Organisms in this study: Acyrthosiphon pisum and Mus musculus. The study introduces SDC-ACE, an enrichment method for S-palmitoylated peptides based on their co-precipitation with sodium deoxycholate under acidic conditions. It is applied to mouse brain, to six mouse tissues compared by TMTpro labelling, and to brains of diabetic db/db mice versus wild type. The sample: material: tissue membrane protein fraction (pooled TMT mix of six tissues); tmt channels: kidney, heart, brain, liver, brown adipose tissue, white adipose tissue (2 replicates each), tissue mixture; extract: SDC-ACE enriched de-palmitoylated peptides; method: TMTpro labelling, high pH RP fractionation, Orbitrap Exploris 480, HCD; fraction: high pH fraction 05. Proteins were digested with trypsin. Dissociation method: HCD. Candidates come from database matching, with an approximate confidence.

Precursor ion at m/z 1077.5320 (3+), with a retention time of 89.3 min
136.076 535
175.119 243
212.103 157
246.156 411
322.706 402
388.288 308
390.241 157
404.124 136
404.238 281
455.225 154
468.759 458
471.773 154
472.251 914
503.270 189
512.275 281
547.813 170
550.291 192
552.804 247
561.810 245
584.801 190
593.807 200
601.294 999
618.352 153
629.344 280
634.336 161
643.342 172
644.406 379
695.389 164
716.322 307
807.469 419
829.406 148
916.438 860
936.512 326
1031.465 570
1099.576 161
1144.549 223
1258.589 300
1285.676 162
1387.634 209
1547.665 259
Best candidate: YPNK(+304.21)YESVIATLC(+57.02)ENLDSLDEPEAR [high, 98%]
Formula: C134[13C]7H221N33[15N]2O49S
Monoisotopic mass: 3229.5774 Da
Share of listed intensity explained: 74%
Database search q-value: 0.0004
From protein: AP-1 complex subunit beta-1 (Ap1b1, O35643)
Protein positions: 421-445
Species: Mus musculus
Precursor neutral mass: 3229.574 Da
Residues whose order the peaks leave open: Y1-K4, Y5-E6, I9-L12, P22-E23
Peak annotations: [(136.076, "imm(Y)"), (175.119, "y(1)"), (212.103, "int. PN"), (246.156, "y(2)"), (404.124, "int. C(+57.02)EN"), (404.238, "b(4)^2"), (455.225, "y(4)-17"), (472.251, "y(4)"), (550.291, "b(6)^2"), (584.801, "b(7)-18^2"), (593.807, "b(7)^2"), (601.294, "y(5)"), (634.336, "b(8)-18^2"), (643.342, "b(8)^2"), (644.406, "int. PNK(+304.21)"), (716.322, "y(6)"), (807.469, "b(4)"), (829.406, "y(7)"), (916.438, "y(8)"), (936.512, "int. PNK(+304.21)YE"), (1031.465, "y(9)"), (1099.576, "b(6)"), (1144.549, "y(10)"), (1258.589, "y(11)"), (1285.676, "b(8)"), (1387.634, "y(12)"), (1547.665, "y(13)")]